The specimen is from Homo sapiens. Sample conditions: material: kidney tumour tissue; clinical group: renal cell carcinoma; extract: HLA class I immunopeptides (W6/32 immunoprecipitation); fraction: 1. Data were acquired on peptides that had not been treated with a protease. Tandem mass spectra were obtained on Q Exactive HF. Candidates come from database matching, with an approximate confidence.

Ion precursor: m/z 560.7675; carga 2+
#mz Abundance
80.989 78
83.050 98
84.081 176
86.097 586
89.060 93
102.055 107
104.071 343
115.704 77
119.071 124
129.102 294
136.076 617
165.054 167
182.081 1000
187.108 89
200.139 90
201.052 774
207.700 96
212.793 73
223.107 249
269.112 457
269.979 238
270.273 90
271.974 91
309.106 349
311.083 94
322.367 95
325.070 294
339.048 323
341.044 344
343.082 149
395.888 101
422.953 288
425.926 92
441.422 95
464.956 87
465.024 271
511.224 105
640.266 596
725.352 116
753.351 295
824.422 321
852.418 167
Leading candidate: (-17.03)-QQRDEIVSY (confidence 0.99)
Modifications: cyclisation to pyroglutamate on the N-terminus | Formula: C48H73N13O18 | Monoisotopic mass: 1119.5197 Da | Precursor mass error: +0.7 ppm | Intensity explained: 43% | Backbone bonds with an ion: 5 of 8 | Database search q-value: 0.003 | Protein's organism: Homo sapiens | Observed mass: 1119.520 Da | Order taken from the database: Q1-D4
Annotation: 86.097 (imm(L/I)), 102.055 (imm(E)), 136.076 (imm(Y)), 182.081 (y1), 269.112 (y2), 511.224 (b4), 640.266 (b5), 725.352 (a6), 753.351 (b6), 824.422 (a7), 852.418 (b7)